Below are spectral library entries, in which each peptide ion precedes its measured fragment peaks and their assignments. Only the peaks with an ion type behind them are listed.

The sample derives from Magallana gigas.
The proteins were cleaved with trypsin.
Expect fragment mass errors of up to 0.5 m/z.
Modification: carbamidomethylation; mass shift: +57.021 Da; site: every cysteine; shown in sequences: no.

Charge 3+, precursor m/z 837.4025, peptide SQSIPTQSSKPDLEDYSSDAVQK
398.3 6 b4-H2O
742.4 3 b7
802.6 10 y22-H2O+++
807.6 5 b15++
885.1 5 y16++
897.5 3 y8
1048.2 100 y19++
1104.7 6 y20++
1148.3 23 y21++
Match probability: 0.99

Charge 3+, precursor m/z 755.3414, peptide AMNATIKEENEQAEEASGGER
418.2 62 y4
419.2 14 y4 iso1
505.2 100 y5
506.4 14 y5 iso1
576.3 51 y6
584.2 21 b6-H2O
602.3 31 b6
616.3 18 b11++
680.5 57 b12++
705.3 91 y7
712.4 19 b7-H2O
715.9 67 b13++
780.5 44 b14++
832.0 43 y15++
834.3 79 y8
835.5 33 y8 iso1
845.1 59 b15++
880.4 72 b16++
888.5 36 y16++
905.4 66 y9
906.4 28 y9 iso1
924.1 64 b17++
939.0 37 y17++
952.9 18 b18++
974.6 46 y18++
988.5 15 b9
1031.5 77 y19++
1033.4 16 y10
1045.9 16 b20++
Match probability: 0.99

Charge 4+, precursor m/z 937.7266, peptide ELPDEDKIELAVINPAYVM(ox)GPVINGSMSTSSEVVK
627.6 47 b11++
677.0 63 b12++
733.6 72 b13++
790.4 37 b14++
809.4 21 b7-H2O
827.5 23 b7
836.5 40 y8
837.6 23 y8 iso1
874.7 20 b16++
919.4 35 y18++
967.5 100 y9
968.4 27 y9 iso1
1005.4 41 b18++
1079.4 27 b19++
1084.9 43 y21++
1107.6 38 b20++
1111.6 25 y11
1112.7 18 y11 iso1
1142.3 49 y22++
1198.8 18 y23++
1225.6 18 y12
Match probability: 0.98

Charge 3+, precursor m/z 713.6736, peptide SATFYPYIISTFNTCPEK
373.3 12 y3
552.4 71 b5-H2O
634.4 7 y5
696.0 100 b12++
748.3 23 y6
749.3 7 y6 iso1
795.1 22 b14-H2O++
804.0 33 b14++
867.2 26 y14++
875.1 24 b15-H2O++
884.0 24 b15++
895.2 35 y7
896.4 9 y7 iso1
1056.6 8 b9
Match probability: 0.99

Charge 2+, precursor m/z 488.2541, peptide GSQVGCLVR
175.1 12 y1
273.2 14 b3
274.2 12 y2
354.2 3 b4-H2O
372.2 28 b4
416.3 22 y7++
429.3 8 b5
479.4 100 p-H2O++
547.3 11 y4
589.2 6 b6
604.3 76 y5
605.3 9 y5 iso1
702.3 8 b7
703.4 34 y6
704.3 11 y6 iso1
801.3 15 b8
Match probability: 0.99